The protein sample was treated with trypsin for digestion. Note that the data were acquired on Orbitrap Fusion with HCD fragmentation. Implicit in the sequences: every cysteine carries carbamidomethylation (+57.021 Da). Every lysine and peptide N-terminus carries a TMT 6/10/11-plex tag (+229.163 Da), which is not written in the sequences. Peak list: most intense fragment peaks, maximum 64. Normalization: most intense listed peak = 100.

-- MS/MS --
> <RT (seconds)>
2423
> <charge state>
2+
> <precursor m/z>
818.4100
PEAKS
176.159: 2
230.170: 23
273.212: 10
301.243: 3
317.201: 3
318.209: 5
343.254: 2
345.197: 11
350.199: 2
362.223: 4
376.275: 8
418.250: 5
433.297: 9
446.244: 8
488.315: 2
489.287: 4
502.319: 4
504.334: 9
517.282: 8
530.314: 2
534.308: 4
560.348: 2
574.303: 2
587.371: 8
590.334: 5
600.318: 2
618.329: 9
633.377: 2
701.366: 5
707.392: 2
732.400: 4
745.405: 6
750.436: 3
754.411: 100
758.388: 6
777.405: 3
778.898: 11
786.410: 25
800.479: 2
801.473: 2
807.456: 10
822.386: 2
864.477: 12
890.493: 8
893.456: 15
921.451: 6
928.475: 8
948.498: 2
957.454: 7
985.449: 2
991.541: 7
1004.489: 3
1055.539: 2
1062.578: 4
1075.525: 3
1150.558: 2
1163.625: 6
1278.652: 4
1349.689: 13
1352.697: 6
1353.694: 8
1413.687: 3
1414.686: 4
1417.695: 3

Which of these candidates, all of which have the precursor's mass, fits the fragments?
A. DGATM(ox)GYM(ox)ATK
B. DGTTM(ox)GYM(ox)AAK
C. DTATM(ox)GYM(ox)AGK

The peptide is DTATM(ox)GYM(ox)AGK (C).

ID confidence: 0.99
Fragment ions:
ion	m/z
cleaved tag	230.170
a1	317.201
b1	345.197
y1	376.275
a2	418.250
y2	433.297
b2	446.244
a3	489.287
y3	504.334
b3	517.282
y4-CH4SO	587.371
a4	590.334
b4-H2O	600.318
b4	618.329
b5-CH4SO	701.366
y5-CH4SO	750.436
b6-CH4SO	758.388
precursor-CH4SO(2+)	786.410
y6-CH4SO	807.456
b6	822.386
b7-CH4SO	921.451
a7	957.454
b7	985.449
y8-CH4SO	1055.539